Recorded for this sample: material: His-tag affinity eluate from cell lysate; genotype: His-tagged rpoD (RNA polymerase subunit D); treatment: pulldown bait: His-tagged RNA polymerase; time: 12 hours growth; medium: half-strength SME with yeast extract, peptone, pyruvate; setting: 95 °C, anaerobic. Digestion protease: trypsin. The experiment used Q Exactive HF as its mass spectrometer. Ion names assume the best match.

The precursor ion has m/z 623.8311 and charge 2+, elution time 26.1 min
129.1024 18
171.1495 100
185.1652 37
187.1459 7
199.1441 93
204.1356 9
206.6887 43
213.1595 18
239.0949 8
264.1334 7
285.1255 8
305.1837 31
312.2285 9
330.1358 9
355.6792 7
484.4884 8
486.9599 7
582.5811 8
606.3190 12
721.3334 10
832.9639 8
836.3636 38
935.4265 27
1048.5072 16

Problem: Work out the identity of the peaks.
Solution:
ion	m/z
y2 +GK	204.1356
y3 +T	305.1837
y6 +VSD	606.3190
y7 +D	721.3334
y8 +D	836.3636
y9 +V	935.4265
y10 +I	1048.5072
b2 +VV	199.1441
b3 +I	312.2285
y1-H2O	129.1024
a2	171.1495
int VI-CO	185.1652
int VI	213.1595

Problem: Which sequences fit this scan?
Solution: {"VVIVDDVSDTGK": 0.99}